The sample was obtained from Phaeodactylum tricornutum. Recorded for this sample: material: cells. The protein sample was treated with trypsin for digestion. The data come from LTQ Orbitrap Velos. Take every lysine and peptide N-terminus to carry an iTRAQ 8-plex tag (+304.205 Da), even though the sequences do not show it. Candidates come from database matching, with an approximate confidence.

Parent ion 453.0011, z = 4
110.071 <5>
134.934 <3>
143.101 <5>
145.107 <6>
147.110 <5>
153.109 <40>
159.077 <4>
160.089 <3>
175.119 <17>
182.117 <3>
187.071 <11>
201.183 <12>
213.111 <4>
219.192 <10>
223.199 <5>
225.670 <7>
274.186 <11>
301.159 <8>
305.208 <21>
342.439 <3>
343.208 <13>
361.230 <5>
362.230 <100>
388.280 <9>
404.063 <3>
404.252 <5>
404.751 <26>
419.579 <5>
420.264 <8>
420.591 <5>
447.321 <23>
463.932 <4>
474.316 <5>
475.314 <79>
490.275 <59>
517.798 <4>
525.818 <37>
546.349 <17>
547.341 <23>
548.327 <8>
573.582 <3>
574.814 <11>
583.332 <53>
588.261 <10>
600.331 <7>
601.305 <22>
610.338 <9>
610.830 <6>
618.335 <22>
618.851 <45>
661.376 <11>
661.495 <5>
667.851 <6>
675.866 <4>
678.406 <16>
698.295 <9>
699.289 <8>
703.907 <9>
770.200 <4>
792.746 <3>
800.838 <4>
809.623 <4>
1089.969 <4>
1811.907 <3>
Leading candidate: GLADKQFS(+79.97)VR
Estimated probability: 0.99
Other candidates: nothing close
Modified residues: phosphorylation on S8
Backbone bonds with an ion: 8 of 9
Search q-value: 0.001
Protein's organism: Phaeodactylum tricornutum
Observed mass: 1807.975 Da
Labelled peaks: {"b1": 362.230, "b2": 475.314, "y4-H3PO4": 490.275, "y7-H3PO4++": 583.332, "y8-H3PO4++": 618.851, "y6-H3PO4++": 525.818, "b5++": 547.341, "a2": 447.321, "y5-H3PO4": 618.335, "intact tag": 305.208, "y1": 175.119, "b3": 546.349, "y3-H3PO4": 343.208, "int. AD": 187.071, "y6++": 574.814, "b4": 661.376, "y2": 274.186, "y4": 588.261, "y5-H2O": 698.295, "y5-NH3": 699.289, "int. DK": 548.327, "y8++": 667.851, "int. AD-CO": 159.077}